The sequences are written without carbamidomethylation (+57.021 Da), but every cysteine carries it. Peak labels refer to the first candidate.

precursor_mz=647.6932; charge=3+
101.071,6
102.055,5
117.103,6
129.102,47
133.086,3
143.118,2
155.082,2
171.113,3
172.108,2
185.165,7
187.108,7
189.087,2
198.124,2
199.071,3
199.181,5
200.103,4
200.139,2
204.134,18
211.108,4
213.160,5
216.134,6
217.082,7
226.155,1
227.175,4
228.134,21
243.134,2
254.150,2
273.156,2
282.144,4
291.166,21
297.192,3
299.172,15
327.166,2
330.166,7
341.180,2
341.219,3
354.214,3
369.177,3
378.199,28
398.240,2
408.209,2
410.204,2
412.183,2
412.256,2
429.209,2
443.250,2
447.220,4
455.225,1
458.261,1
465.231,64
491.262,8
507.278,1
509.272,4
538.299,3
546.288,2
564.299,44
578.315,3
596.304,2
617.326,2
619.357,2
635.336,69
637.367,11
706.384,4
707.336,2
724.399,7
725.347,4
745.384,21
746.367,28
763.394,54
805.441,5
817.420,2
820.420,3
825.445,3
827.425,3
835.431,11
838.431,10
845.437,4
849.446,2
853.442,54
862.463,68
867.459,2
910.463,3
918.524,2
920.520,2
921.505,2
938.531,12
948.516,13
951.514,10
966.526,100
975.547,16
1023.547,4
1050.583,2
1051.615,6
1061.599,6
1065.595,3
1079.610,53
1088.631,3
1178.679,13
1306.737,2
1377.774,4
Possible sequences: unknown
Measured neutral mass: 1940.058 Da

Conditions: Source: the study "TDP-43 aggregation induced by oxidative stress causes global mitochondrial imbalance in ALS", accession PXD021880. Source species: Mus musculus. Enzymatic digestion was performed using trypsin. Measured on Q Exactive HF. Charge deconvolution was applied to those fragments whose charge was readable.